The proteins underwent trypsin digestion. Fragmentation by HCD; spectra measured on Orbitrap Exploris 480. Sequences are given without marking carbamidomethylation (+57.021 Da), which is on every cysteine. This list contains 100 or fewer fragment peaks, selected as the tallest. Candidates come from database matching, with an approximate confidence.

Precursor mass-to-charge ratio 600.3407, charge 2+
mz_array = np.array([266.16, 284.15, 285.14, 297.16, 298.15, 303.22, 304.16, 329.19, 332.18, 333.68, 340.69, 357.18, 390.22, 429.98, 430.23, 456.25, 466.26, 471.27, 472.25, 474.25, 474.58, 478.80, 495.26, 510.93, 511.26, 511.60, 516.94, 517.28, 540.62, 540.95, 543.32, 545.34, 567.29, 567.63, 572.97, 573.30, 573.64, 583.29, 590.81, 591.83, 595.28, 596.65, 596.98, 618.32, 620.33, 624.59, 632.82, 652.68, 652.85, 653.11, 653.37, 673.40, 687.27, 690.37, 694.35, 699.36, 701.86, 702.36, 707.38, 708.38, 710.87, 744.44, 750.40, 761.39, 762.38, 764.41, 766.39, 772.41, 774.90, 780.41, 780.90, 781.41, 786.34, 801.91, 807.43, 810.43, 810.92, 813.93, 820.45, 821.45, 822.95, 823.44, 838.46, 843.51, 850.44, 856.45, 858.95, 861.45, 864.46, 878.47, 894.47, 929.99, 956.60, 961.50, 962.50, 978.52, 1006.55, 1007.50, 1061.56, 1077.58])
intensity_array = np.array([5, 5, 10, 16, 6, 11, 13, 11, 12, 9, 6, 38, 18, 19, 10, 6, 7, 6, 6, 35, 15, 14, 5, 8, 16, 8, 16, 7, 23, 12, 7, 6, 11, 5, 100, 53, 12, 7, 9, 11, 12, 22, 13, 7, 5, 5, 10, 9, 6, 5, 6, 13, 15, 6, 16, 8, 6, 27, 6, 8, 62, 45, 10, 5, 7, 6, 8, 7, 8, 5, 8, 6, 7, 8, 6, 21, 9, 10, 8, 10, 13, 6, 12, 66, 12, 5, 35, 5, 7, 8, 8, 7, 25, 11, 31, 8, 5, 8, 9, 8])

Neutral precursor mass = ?
Neutral mass: 1198.667 Da; formula: (m/z − 1.00728) × 2.

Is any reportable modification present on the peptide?
No, nothing to report.

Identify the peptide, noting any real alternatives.
NEIVAQIEKR
ID confidence: confident
Other possibilities: none in contention

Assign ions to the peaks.
y2 at 303.22, y4 at 545.34, y5 at 673.40, y6 at 744.44, y7 at 843.51, y8 at 956.60, y8^2 at 478.80, y9^2 at 543.32, b3 at 357.18, b4 at 456.25, parent-NH3^2 at 591.83
Apparently also in the isolation window: VHKDDVLGQLNRPATPAAPAQPAGPRPNAAREER, charge 6, m/z 600.82; its peaks: y2 at 304.16, b5 at 595.28, b6 at 694.35, b7 at 807.43, b8 at 864.46